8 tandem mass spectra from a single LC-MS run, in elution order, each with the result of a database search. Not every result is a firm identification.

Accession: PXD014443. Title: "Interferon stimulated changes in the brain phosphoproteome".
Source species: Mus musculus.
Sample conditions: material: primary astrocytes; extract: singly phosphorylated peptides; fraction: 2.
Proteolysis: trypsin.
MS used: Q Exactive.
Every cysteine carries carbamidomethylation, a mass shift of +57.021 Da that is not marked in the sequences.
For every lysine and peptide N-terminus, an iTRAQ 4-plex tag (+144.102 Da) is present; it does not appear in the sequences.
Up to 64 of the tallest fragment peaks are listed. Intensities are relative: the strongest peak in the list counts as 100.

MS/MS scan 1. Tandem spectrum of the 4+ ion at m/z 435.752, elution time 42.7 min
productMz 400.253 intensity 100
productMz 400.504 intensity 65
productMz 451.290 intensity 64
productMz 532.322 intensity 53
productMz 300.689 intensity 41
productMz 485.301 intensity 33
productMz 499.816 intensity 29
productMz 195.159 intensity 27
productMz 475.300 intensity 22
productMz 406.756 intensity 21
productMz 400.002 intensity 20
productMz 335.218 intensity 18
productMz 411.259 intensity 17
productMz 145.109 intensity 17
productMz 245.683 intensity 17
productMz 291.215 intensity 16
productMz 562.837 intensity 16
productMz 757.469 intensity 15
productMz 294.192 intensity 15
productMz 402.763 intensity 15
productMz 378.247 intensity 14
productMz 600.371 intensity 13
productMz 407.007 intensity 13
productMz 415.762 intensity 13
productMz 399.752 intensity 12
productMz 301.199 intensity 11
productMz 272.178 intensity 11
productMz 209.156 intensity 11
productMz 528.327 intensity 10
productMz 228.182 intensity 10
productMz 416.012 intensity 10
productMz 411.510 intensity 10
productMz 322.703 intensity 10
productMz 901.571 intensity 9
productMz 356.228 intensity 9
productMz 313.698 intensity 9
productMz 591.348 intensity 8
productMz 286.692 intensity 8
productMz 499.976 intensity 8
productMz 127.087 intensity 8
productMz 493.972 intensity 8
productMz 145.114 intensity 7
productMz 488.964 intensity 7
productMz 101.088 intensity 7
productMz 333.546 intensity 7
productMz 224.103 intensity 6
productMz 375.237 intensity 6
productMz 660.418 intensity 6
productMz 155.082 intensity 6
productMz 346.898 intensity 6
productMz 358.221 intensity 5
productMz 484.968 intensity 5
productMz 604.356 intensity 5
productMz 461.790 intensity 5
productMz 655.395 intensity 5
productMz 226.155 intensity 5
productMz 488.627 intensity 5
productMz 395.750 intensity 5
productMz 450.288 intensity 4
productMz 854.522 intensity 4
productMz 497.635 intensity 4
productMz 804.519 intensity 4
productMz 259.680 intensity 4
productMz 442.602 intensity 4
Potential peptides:
1) KTS(ph)GPPKGPSK	good
2) KT(ph)SGPPKGPSK	speculative
Fragment matches, assuming the first: 145.11 is cleaved tag, 209.16 is b1^2, 259.68 is b2^2, 291.22 is y1, 294.19 is b3-H3PO4^2, 301.20 is y6^3, 322.70 is b4-H3PO4^2, 333.55 is y7^3, 378.25 is y2, 402.76 is y5^2, 411.26 is precursor-H3PO4^4, 411.51 is precursor-H3PO4^4 isotope, 451.29 is y6^2, 475.30 is y3, 499.82 is y7^2, 528.33 is y8^2, 532.32 is y4, 562.84 is y9-H3PO4^2, 804.52 is y5, 901.57 is y6

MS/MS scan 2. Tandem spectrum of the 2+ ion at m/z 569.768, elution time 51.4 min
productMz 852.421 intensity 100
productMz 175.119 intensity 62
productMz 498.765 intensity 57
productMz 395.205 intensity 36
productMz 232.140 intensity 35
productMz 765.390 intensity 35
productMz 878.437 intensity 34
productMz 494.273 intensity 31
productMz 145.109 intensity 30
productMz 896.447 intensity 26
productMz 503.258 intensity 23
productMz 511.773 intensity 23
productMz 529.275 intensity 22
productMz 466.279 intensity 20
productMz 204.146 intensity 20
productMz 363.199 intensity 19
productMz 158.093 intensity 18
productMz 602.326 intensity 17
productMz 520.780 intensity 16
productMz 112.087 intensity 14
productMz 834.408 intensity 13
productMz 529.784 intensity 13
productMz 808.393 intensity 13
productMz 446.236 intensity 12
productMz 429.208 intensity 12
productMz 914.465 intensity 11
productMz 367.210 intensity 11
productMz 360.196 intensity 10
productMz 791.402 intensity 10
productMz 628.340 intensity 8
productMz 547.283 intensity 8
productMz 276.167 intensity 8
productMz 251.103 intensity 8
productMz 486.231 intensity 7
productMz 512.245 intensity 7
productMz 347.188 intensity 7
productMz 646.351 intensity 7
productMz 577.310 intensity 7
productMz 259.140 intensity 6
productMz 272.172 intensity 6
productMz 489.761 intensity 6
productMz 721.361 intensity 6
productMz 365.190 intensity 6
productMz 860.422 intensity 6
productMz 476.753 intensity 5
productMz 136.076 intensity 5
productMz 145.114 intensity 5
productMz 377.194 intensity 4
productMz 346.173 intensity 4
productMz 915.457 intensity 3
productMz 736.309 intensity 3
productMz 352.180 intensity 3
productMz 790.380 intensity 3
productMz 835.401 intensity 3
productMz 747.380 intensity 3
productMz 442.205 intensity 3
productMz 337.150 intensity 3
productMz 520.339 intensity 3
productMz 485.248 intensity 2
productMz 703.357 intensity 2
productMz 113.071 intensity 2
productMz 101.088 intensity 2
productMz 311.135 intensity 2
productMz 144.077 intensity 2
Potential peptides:
1) SYVTT(ph)STR	fair
2) SYVT(ph)TSTR	speculative
Fragment matches, assuming the first: 112.09 is immonium R-NH3, 136.08 is immonium Y, 145.11 is cleaved tag, 158.09 is y1-NH3, 175.12 is y1, 204.15 is a1, 232.14 is b1, 259.14 is y2-NH3, 276.17 is y2, 346.17 is y3-NH3, 363.20 is y3, 367.21 is a2, 377.19 is b2-H2O, 395.21 is b2, 446.24 is y4-H3PO4, 466.28 is a3, 494.27 is b3, 520.78 is precursor-H3PO4^2, 547.28 is y5-H3PO4, 577.31 is b4-H2O, 646.35 is y6-H3PO4, 765.39 is b6-H3PO4

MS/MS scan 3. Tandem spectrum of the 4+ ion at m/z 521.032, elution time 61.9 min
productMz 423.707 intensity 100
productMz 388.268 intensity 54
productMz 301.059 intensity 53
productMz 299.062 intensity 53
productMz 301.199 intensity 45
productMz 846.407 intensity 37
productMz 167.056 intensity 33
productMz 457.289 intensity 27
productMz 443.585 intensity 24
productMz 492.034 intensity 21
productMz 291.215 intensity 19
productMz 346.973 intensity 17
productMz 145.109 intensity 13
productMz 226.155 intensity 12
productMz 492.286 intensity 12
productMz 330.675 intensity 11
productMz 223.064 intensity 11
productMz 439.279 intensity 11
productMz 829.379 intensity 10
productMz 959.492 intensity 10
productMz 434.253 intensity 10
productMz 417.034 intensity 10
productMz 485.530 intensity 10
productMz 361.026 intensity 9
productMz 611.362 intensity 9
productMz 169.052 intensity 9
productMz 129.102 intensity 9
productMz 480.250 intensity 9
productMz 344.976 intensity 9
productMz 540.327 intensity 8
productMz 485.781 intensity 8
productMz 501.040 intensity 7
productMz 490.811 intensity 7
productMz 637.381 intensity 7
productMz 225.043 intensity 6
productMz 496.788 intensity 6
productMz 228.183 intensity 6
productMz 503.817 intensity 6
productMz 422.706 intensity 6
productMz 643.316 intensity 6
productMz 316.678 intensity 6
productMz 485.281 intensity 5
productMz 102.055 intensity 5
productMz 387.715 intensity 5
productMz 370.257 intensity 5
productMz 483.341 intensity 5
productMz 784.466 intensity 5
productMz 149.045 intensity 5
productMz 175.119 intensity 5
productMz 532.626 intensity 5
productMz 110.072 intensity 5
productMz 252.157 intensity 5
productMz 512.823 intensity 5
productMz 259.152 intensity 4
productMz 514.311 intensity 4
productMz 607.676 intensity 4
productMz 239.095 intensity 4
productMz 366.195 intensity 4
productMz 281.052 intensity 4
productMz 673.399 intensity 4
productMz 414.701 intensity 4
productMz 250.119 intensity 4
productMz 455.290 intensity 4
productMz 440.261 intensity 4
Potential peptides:
1) ERTEADLPKPTS(ph)PK	good
Fragment matches: 102.06 is immonium E, 145.11 is cleaved tag, 291.22 is y1, 330.68 is b4^2, 366.20 is b5^2, 370.26 is y2-H2O, 388.27 is y2, 414.70 is b6-H2O^2, 423.71 is b6^2, 443.59 is b9^3, 457.29 is y3-H3PO4, 480.25 is b7^2, 483.34 is internal LPK, 512.82 is y7-H3PO4^2, 643.32 is b4-NH3, 829.38 is b6-NH3, 846.41 is b6, 959.49 is b7

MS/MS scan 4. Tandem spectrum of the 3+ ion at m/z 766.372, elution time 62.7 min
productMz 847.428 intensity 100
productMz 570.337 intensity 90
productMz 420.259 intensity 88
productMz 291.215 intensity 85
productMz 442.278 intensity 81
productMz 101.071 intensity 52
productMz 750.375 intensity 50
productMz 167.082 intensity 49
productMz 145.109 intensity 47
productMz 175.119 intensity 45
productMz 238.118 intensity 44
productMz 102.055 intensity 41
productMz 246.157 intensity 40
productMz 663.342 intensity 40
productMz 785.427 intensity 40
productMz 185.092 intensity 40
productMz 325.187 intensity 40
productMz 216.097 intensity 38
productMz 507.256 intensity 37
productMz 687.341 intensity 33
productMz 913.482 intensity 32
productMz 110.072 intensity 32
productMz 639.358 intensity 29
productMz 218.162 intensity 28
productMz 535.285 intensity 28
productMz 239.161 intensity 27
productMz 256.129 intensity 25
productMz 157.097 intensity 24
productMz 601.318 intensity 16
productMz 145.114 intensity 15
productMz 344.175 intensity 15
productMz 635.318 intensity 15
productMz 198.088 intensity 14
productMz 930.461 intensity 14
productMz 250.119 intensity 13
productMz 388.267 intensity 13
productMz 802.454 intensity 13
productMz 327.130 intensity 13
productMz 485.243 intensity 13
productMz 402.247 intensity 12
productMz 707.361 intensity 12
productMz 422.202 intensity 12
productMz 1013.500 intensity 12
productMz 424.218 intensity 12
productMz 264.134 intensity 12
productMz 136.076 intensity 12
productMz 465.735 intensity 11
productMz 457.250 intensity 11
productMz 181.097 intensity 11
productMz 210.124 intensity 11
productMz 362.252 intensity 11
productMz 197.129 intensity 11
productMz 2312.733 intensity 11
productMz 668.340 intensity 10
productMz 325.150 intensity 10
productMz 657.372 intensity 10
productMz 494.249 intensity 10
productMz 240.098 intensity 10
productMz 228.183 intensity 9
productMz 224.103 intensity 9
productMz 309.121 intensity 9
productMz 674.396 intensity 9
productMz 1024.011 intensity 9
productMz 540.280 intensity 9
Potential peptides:
1) TPVQSQQPSATT(ph)PSGADEK	fair
2) TPVQSQQPS(ph)ATTPSGADEK	speculative
Fragment matches, assuming the first: 101.07 is immonium Q, 102.06 is immonium E, 145.11 is cleaved tag, 157.10 is internal PS-CO, 167.08 is internal PS-H2O, 185.09 is internal PS, 197.13 is internal PV, 198.09 is internal QS-H2O, 216.10 is internal QS, 218.16 is a1, 238.12 is internal PSA-H2O, 246.16 is b1, 256.13 is internal PSA, 291.22 is y1, 325.19 is internal PVQ, 402.25 is y2-H2O, 420.26 is y2, 424.22 is y7^2, 442.28 is b3, 465.74 is y8-H3PO4^2, 535.29 is y3, 540.28 is internal PVQSQ, 570.34 is b4, 639.36 is b5-H2O, 657.37 is b5, 663.34 is y5, 668.34 is internal PVQSQQ, 750.38 is y6, 785.43 is b6, 847.43 is y7, 913.48 is b7, 930.46 is y8-H3PO4

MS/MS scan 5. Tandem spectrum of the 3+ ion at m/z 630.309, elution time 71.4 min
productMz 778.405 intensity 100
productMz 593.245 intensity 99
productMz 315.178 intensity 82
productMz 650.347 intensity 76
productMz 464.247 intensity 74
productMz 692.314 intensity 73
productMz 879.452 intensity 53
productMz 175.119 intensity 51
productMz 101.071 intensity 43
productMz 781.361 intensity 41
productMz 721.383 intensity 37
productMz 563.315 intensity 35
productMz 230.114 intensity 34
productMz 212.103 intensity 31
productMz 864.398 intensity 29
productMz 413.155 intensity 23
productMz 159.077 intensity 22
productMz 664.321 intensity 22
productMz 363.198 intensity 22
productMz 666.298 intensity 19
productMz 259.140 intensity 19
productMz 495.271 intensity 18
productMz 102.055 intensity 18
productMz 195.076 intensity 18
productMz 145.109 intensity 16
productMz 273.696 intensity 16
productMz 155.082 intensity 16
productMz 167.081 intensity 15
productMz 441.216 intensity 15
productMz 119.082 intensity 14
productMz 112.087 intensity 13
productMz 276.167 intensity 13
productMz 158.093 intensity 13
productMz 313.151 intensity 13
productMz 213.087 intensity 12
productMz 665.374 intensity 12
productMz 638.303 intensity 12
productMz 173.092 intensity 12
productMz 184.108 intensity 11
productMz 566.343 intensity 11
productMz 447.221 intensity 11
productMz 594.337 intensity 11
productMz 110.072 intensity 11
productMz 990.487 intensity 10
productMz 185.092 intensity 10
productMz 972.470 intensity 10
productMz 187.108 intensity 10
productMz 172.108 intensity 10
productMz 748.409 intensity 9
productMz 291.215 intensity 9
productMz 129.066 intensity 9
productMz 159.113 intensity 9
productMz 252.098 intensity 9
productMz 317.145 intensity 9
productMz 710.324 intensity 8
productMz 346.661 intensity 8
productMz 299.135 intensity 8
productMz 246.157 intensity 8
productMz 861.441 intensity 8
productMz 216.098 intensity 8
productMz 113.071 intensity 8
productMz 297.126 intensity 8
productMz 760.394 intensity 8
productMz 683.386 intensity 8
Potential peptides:
1) TS(ph)PTVATQTGASVTSTR	firm
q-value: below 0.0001
Fragment matches: 101.07 is immonium Q, 112.09 is immonium R-NH3, 129.07 is internal GA, 145.11 is cleaved tag, 155.08 is internal AT-H2O, 158.09 is y1-NH3, 159.08 is internal TG, 159.11 is internal SV-CO, 173.09 is internal AT, 175.12 is y1, 187.11 is internal SV, 212.10 is internal TQ-H2O, 216.10 is internal GAS, 230.11 is internal TQ, 246.16 is b1, 259.14 is y2-NH3, 276.17 is y2, 315.18 is b2-H3PO4, 317.15 is internal TGAS, 363.20 is y3, 413.16 is b2, 447.22 is y4-NH3, 464.25 is y4, 563.32 is y5, 593.25 is b4-H2O, 650.35 is y6, 683.39 is b6-H3PO4, 692.31 is b5-H2O, 710.32 is b5, 721.38 is y7, 760.39 is y8-H2O, 778.41 is y8, 781.36 is b6, 861.44 is y9-H2O, 864.40 is b7-H2O, 879.45 is y9, 990.49 is y10-NH3

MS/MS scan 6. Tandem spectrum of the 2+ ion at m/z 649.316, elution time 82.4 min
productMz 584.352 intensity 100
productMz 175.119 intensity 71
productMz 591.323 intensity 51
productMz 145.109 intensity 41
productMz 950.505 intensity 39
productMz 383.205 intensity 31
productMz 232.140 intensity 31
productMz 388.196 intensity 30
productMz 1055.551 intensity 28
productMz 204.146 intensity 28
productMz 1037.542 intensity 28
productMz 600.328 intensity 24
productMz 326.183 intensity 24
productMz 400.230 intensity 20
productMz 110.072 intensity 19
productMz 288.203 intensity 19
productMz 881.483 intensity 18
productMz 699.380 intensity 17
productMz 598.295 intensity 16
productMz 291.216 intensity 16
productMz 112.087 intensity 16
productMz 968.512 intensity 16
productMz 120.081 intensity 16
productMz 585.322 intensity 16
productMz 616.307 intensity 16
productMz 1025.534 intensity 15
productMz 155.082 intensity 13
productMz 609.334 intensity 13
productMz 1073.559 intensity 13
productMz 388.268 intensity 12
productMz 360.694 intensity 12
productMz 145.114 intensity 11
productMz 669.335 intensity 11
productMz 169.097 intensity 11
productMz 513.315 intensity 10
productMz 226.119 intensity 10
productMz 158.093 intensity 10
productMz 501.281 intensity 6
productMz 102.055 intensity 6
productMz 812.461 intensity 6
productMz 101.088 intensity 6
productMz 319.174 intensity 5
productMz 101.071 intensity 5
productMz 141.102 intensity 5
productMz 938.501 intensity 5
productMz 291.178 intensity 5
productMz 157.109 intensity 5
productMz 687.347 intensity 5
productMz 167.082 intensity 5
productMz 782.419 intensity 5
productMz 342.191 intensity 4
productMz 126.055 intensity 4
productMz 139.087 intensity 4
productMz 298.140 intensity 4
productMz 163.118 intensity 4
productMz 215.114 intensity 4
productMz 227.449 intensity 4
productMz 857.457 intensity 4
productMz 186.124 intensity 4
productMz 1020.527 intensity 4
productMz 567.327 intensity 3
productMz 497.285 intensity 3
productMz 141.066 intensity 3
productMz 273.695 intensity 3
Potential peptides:
1) SSS(ph)LDALGPAR	firm
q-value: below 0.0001
Fragment matches: 112.09 is immonium R-NH3, 141.10 is internal PA-CO, 145.11 is cleaved tag, 155.08 is internal GP, 157.11 is y1-H2O, 158.09 is y1-NH3, 169.10 is internal PA, 175.12 is y1, 204.15 is a1, 226.12 is internal GPA, 232.14 is b1, 291.18 is a2, 319.17 is b2, 326.18 is y3-NH3, 383.21 is y4-NH3, 388.20 is b3-H3PO4, 400.23 is y4, 501.28 is b4-H3PO4, 513.32 is y5, 567.33 is y6-NH3, 584.35 is y6, 600.33 is precursor-H3PO4^2, 616.31 is b5-H3PO4, 687.35 is b6-H3PO4, 699.38 is y7, 812.46 is y8, 857.46 is b8-H3PO4, 881.48 is y9-H3PO4, 968.51 is y10-H3PO4, 1025.53 is b10-H3PO4

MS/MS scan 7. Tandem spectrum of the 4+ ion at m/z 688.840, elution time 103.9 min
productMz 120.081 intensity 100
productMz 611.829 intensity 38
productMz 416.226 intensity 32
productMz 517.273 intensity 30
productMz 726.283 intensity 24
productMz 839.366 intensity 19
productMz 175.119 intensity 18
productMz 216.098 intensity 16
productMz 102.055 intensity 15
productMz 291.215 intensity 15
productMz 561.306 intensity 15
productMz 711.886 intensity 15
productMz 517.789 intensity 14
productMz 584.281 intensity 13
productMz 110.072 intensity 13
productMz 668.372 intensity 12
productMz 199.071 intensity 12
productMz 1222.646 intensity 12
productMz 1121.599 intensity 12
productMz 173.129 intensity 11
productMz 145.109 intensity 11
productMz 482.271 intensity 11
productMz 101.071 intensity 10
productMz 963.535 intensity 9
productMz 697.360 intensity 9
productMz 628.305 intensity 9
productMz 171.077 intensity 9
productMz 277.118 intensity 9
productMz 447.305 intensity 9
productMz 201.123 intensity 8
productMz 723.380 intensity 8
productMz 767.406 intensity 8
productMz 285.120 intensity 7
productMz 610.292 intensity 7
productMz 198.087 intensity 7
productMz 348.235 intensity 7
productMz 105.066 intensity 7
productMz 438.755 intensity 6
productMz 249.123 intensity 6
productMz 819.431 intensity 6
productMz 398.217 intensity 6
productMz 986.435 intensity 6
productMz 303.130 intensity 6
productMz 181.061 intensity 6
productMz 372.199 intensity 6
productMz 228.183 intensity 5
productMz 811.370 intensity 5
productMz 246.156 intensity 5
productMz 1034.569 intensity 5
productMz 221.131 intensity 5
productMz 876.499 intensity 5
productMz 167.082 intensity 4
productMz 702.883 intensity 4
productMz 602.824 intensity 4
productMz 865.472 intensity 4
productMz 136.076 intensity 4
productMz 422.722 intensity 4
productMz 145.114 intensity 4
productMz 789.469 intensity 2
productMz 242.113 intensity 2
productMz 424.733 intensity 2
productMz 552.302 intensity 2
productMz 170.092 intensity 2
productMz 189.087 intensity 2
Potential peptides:
1) TTS(ph)PDLFESQSLTSASSKPSSAR	fair
2) TT(ph)SPDLFESQSLTSASSKPSSAR	speculative
3) T(ph)TSPDLFESQSLTSASSKPSSAR	speculative
Fragment matches, assuming the first: 101.07 is immonium Q, 102.06 is immonium E, 120.08 is immonium F, 145.11 is cleaved tag, 171.08 is internal TS-H2O, 173.13 is internal SL-CO, 175.12 is y1, 189.09 is internal TS, 198.09 is internal SQ-H2O, 201.12 is internal SL, 216.10 is internal SQ, 246.16 is b1, 249.12 is internal FE-CO, 277.12 is internal FE, 285.12 is internal SQS-H2O, 303.13 is internal SQS, 416.23 is b3-H3PO4, 438.76 is y7^2, 482.27 is y8^2, 517.27 is y5, 517.79 is y9^2, 552.30 is y10-H2O^2, 561.31 is y10^2, 602.82 is y11-H2O^2, 611.83 is y11^2, 628.31 is b5-H3PO4, 668.37 is y12^2, 702.88 is y13-H2O^2, 711.89 is y13^2, 726.28 is b5, 767.41 is y14-NH3^2, 789.47 is y6, 811.37 is a6, 819.43 is y15^2, 839.37 is b6, 876.50 is y7, 963.54 is y8, 986.44 is b7, 1034.57 is y9, 1121.60 is y10, 1222.65 is y11

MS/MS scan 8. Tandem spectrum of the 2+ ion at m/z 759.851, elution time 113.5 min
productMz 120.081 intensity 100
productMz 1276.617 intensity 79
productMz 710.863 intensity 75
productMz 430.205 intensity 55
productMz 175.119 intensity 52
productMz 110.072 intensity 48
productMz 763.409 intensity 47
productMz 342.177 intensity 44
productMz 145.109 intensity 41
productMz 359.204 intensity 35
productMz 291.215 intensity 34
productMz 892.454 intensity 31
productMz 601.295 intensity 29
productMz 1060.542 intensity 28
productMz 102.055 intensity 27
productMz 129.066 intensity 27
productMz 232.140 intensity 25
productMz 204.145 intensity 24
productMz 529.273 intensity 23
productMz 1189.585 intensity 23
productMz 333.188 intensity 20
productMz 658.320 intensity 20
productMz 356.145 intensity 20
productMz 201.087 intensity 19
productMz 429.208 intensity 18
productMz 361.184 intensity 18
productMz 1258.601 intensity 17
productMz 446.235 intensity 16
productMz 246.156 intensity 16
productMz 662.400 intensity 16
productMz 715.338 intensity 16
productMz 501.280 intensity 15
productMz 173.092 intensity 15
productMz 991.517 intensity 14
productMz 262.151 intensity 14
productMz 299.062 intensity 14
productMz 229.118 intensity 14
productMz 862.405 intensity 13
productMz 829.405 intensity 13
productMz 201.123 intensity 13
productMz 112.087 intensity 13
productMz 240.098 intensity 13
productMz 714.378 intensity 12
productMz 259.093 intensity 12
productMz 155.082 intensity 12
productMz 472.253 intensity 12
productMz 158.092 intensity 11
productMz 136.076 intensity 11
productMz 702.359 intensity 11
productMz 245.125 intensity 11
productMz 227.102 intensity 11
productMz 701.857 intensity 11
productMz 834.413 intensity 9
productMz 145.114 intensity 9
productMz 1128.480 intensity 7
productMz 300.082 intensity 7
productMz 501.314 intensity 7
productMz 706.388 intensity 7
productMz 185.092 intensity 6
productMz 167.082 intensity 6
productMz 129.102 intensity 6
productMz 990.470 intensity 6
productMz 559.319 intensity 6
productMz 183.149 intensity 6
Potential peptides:
1) SES(ph)VEGFLSPSR	firm
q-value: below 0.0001
Fragment matches: 102.06 is immonium E, 112.09 is immonium R-NH3, 120.08 is immonium F, 145.11 is cleaved tag, 158.09 is y1-NH3, 167.08 is internal SP-H2O, 175.12 is y1, 185.09 is internal SP, 201.12 is internal LS, 204.15 is a1, 229.12 is internal VE, 232.14 is b1, 245.13 is y2-NH3, 262.15 is y2, 333.19 is a2, 342.18 is y3-NH3, 359.20 is y3, 361.18 is b2, 429.21 is y4-NH3, 430.21 is b3-H3PO4, 446.24 is y4, 529.27 is b4-H3PO4, 559.32 is y5, 658.32 is b5-H3PO4, 706.39 is y6, 710.86 is precursor-H3PO4^2, 715.34 is b6-H3PO4, 763.41 is y7, 862.41 is b7-H3PO4, 892.45 is y8, 991.52 is y9, 1060.54 is y10-H3PO4, 1189.59 is y11-H3PO4